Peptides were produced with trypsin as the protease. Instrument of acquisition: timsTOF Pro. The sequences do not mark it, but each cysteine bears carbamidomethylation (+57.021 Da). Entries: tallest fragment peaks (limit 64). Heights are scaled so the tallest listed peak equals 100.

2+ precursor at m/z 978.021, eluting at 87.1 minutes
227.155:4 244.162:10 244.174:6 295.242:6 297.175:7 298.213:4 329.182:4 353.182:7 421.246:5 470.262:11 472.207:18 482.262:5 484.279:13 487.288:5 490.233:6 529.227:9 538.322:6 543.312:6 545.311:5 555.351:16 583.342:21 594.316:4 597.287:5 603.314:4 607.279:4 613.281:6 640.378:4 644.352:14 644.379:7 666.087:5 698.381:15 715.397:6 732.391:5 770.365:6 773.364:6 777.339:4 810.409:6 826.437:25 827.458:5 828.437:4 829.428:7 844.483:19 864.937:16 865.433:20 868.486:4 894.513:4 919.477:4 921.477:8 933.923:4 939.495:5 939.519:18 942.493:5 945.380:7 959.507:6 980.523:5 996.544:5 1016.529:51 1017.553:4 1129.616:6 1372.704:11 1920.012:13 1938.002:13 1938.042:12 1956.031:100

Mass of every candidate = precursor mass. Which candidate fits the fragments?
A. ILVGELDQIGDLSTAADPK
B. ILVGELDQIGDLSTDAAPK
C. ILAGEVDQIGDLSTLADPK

Answer: C
The b and y ions that match come to 4 for A, 4 for B and 18 for C.

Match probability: 99%
Ion assignments:
mz,ion
244.162,y2
298.213,b3
472.207,internal EVDQ
484.279,b5
543.312,y5
555.351,a6
583.342,b6
644.352,y6
698.381,b7
826.437,b8
827.458,y8-NH3
829.428,y16++
844.483,y8
864.937,y17++
865.433,y17++ 13C
921.477,y18++
939.519,b9
942.493,y9-NH3
959.507,y9
996.544,b10
1016.529,y10
1129.616,y11
1372.704,y13